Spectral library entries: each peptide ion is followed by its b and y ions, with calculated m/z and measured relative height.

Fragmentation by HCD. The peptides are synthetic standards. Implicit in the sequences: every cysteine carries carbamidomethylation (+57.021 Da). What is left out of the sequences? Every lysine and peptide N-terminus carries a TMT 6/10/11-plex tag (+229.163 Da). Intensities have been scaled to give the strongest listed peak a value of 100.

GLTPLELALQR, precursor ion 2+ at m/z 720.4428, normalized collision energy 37
175.119	72	y(1)
287.192	40	b(1)
303.178	9	y(2)
400.276	59	b(2)
416.262	8	y(3)
487.299	12	y(4)
501.323	88	b(3)
598.376	2	b(4)
600.383	44	y(5)
711.460	44	b(5)
729.425	11	y(6)
840.503	100	b(6)
842.509	7	y(7)
939.562	97	y(8)
953.587	32	b(7)
1024.624	47	b(8)
1040.610	29	y(9)
1137.708	17	b(9)
1153.694	13	y(10)
1265.767	17	b(10)

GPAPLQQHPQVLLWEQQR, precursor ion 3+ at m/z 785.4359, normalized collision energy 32
175.119	20	y(1)
287.192	6	b(1)
303.178	2	y(2)
431.236	12	y(3)
455.282	45	b(3)
529.801	23	b(8)++
560.279	9	y(4)
578.327	5	b(9)++
642.357	17	b(10)++
648.857	17	y(10)++
665.418	28	b(5)
691.891	18	b(11)++
717.386	5	y(11)++
746.358	23	y(5)
748.433	18	b(12)++
781.415	5	y(12)++
793.477	35	b(6)
804.975	15	b(13)++
859.442	22	y(6)
898.014	5	b(14)++
921.536	63	b(7)
950.513	6	y(15)++
962.536	5	b(15)++
972.526	28	y(7)
1034.558	5	y(17)++
1058.594	28	b(8)
1071.595	23	y(8)
1090.594	8	b(17)++
1199.653	9	y(9)
1296.706	100	y(10)
1433.765	8	y(11)

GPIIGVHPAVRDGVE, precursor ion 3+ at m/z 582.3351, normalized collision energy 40
148.060	7	y(1)
247.129	2	y(2)
287.192	10	b(1)
288.143	1	y(5)++
384.244	3	b(2)
421.722	6	y(8)++
452.284	5	b(7)++
490.251	3	y(9)++
497.328	40	b(3)
536.329	2	b(9)++
575.278	2	y(5)
610.413	20	b(4)
667.434	100	b(5)
674.347	5	y(6)
721.427	1	b(12)++
745.384	10	y(7)
766.502	41	b(6)
842.437	66	y(8)
903.561	3	b(7)
979.496	4	y(9)
1135.585	2	y(11)

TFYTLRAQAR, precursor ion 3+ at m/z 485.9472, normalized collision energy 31
175.119	59	y(1)
223.130	2	y(4)++
246.156	11	y(2)
301.180	3	y(5)++
331.218	16	b(1)
357.722	10	y(6)++
374.215	14	y(3)
408.246	4	y(7)++
445.252	65	y(4)
478.286	65	b(2)
489.778	6	y(8)++
506.295	27	b(6)++
541.813	7	b(7)++
563.312	22	y(9)++
601.353	1	y(5)
605.843	51	b(8)++
641.350	100	b(3)
714.437	3	y(6)
742.397	43	b(4)
815.485	2	y(7)
855.481	7	b(5)
1125.616	2	y(9)

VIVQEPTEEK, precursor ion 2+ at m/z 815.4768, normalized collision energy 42
329.239	100	b(1)
376.276	31	y(1)
442.323	67	b(2)
505.318	16	y(2)
541.391	31	b(3)
634.361	8	y(3)
669.450	20	b(4)
735.409	4	y(4)
798.492	11	b(5)
832.461	34	y(5)
961.504	5	y(6)
1089.562	2	y(7)
1188.631	4	y(8)
1301.715	2	y(9)

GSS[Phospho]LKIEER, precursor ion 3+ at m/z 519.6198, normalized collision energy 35
175.119	53	y(1)
287.192	3	b(1)
304.162	100	y(2)
374.224	4	b(2)
433.204	13	y(3)
452.277	14	y(5)++
506.286	27	b(5)++
508.819	59	y(6)++
541.222	3	b(3)
546.288	10	y(4)
562.828	19	b(6)++
627.349	41	b(7)++
691.870	19	b(8)++

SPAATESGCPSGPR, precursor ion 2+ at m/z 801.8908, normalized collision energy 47
175.119	26	y(1)
272.172	24	y(2)
317.202	100	b(1)
329.193	26	y(3)
409.185	5	y(8)++
414.255	4	b(2)
416.225	5	y(4)
485.292	39	b(3)
513.278	36	y(5)
556.329	36	b(4)
657.377	14	b(5)
673.309	7	y(6)
730.330	11	y(7)
786.419	14	b(6)
817.362	31	y(8)
873.452	7	b(7)
930.473	7	b(8)
946.405	8	y(9)
1047.452	7	y(10)
1090.504	2	b(9)
1118.490	7	y(11)
1189.527	7	y(12)
1286.579	12	y(13)

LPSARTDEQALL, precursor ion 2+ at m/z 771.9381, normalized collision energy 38
132.102	2	y(1)
245.186	9	y(2)
343.254	100	b(1)
485.780	60	b(7)++
527.339	5	b(3)
550.301	24	b(8)++
598.376	8	b(4)
614.330	42	b(9)++
649.849	62	b(10)++
706.391	48	b(11)++
945.500	2	y(8)
970.552	4	b(7)
1016.537	3	y(9)
1099.594	4	b(8)
1103.569	3	y(10)
1200.622	96	y(11)
1227.653	5	b(9)
1298.690	5	b(10)